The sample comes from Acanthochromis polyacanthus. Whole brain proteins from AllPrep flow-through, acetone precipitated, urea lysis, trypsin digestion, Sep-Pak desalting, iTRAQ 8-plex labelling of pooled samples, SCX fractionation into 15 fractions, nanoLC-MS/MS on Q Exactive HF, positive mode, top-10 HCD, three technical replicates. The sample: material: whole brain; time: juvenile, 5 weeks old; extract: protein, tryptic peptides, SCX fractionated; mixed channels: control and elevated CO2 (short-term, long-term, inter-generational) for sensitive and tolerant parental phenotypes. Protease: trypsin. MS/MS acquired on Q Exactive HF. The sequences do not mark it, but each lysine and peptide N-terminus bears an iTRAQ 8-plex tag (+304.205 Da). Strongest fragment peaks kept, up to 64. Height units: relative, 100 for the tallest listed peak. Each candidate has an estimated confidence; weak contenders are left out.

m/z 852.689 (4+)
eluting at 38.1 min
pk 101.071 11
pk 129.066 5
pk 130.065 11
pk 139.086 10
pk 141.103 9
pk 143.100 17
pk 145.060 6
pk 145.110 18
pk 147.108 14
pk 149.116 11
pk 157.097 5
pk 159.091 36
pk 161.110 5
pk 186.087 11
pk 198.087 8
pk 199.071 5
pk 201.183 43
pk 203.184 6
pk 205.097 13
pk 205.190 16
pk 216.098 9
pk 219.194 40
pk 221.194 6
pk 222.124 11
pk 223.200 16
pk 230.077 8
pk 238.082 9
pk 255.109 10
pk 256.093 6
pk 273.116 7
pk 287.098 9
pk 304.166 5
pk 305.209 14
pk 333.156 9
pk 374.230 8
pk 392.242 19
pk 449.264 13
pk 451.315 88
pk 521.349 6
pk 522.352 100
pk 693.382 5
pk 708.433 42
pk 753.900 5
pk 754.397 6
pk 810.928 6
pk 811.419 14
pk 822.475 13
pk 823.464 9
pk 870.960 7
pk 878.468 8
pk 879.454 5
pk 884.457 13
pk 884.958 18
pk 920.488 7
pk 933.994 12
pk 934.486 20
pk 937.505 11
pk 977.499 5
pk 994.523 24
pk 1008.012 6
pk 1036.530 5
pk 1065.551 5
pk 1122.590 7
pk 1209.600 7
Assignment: SGPFGQLFRPDNFVFGQSGAGNN[+0.9840]WAK - very low, 35%; alternatively SGPFGQIFRPDNFVFGQSGAGN[+0.9840]NWAK - very low, 35%; alternatively SGPFGQLFRPDNFVFGQSGAGN[+0.9840]NWAK - very low, 30%
Neutral mass: 3406.727 Da
Interpreted peaks for the first candidate:
| m/z | ion |
|---|---|
| 522.352 | y2 |
| 451.315 | y1 |
| 708.433 | y3 |
| 159.091 | imm(W) |
| 994.523 | y6 |
| 392.242 | b1 |
| 884.958 | b13²⁺ 13C |
| 305.209 | cleaved tag |
| 449.264 | b2 |
| 884.457 | b13²⁺ |
| 205.097 | internal FG |
| 933.994 | b14²⁺ |
| 101.071 | imm(Q) |
| 937.505 | y5 |
| 186.087 | internal GQ |
| 823.464 | y4 |
| 216.098 | internal QS |
| 333.156 | internal FGQ |
| 287.098 | internal GNN[+0.9840] |
| 230.077 | internal DN |
| 878.468 | b6 |
| 198.087 | internal QS-H2O |
| 1122.590 | y8 |
| 1209.600 | y9 |
| 920.488 | y5-NH3 |
| 810.928 | b12²⁺ |
| 145.060 | internal SG |
| 754.397 | b11²⁺ 13C |
| 753.900 | b11²⁺ |
| 129.066 | internal GA |
| 693.382 | b4 |
| 1065.551 | y7 |
| 977.499 | y6-NH3 |
| 304.166 | internal VFG |